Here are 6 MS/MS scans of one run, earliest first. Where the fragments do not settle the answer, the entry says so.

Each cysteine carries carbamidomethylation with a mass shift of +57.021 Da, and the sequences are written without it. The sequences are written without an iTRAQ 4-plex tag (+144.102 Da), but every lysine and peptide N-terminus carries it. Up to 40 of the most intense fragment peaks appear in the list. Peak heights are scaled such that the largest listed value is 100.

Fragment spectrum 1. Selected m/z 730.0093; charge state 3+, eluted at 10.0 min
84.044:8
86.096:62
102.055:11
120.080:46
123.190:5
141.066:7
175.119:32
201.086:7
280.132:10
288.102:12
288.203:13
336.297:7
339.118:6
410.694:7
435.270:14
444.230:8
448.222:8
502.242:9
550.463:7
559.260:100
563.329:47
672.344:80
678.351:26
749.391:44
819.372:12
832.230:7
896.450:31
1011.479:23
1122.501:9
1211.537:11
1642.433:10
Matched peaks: 559.260 is b4 | 672.344 is b5 | 86.096 is Imm-L/I | 563.329 is y4 | 120.080 is Imm-F | 749.391 is y6 | 175.119 is y1 | 896.450 is y7 | 678.351 is y5 | 1011.479 is y8 | 435.270 is y3 | 288.203 is y2 | 819.372 is b6 | 102.055 is Imm-E | 1122.501 is y9-H2O | 84.044 is Imm-E-H2O | 444.230 is b3 | 201.086 is internal AE
Best candidate: GQNDLM[Oxidation]GTAEDFADQFLR
Confidence in the match: 0.99
Calculated monoisotopic mass: 2187.0024 Da

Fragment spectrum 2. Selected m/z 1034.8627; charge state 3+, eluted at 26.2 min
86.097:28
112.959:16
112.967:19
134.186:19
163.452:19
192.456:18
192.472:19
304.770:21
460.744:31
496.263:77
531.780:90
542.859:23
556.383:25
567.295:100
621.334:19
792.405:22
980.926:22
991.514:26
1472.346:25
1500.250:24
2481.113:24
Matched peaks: 86.097 is Imm-L/I | 991.514 is b10
Best candidate: SGTISTSAAAAAAALEASNASSYLTSASSLAR
Confidence in the match: 0.60

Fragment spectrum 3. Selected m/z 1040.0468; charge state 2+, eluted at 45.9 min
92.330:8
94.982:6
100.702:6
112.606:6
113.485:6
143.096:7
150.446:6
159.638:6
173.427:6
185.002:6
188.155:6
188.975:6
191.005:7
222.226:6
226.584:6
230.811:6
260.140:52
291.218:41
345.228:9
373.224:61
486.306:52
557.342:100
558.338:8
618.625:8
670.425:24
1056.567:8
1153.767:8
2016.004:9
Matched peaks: 557.342 is b4 | 373.224 is b2 | 486.306 is b3 | 260.140 is b1 | 291.218 is y1 | 670.425 is b5 | 345.228 is a2
Best candidate: DIIAILGMDELSEEDK
Confidence in the match: 0.90
Calculated monoisotopic mass: 2078.0697 Da

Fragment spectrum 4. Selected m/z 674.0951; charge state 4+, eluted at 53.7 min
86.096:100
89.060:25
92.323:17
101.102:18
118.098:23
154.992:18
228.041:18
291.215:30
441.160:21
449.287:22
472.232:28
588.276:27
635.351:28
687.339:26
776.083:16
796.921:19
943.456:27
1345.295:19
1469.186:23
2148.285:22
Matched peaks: 86.096 is Imm-L/I | 291.215 is y1 | 635.351 is y5 | 588.276 is b5 | 943.456 is b9 | 687.339 is b6 | 449.287 is y3
Best candidate: AEAGDVANAILDGTDAVMLSGESAK
Confidence in the match: 0.90
Calculated monoisotopic mass: 2692.3469 Da

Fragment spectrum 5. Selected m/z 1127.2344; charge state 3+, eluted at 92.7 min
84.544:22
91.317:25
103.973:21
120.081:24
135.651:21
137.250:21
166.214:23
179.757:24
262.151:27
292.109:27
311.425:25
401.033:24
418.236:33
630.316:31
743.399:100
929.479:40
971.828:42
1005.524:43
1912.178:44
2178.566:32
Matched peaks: 743.399 is b6 | 1005.524 is y11 | 929.479 is b7 | 418.236 is y4 | 630.316 is b5 | 262.151 is y2 | 120.081 is Imm-F
Best candidate: TTGPEIWEDTDGQVDVFIAGVGTGGTLTGVSR
Confidence in the match: 0.60

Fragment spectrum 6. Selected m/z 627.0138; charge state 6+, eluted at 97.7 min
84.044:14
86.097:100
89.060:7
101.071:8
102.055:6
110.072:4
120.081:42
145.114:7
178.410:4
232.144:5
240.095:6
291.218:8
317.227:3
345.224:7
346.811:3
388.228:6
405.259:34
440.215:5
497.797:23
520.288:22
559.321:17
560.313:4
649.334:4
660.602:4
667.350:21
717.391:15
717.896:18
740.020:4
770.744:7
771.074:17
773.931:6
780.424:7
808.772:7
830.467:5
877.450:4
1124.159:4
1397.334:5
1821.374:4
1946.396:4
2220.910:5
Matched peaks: 86.097 is Imm-L/I | 120.081 is Imm-F | 405.259 is y2 | 497.797 is b6²⁺ | 520.288 is y3 | 667.350 is y4 | 717.896 is b10²⁺ iso1 | 559.321 is b4 | 771.074 is b17³⁺ iso1 | 717.391 is b10²⁺ | 84.044 is Imm-E-H2O | 291.218 is y1 | 101.071 is Imm-Q | 345.224 is b2 | 770.744 is b17³⁺ | 780.424 is y5 | 102.055 is Imm-E | 773.931 is b11²⁺ | 388.228 is y2-NH3 | 830.467 is b12²⁺ | 440.215 is internal PNLD | 232.144 is b1 | 649.334 is y4-H2O | 110.072 is Imm-H | 317.227 is a2
Best candidate: SIVDYKPNLDLLEQQHQLIQEALIFDNK
Confidence in the match: 0.90
Calculated monoisotopic mass: 3756.0463 Da

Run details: Protease used: trypsin.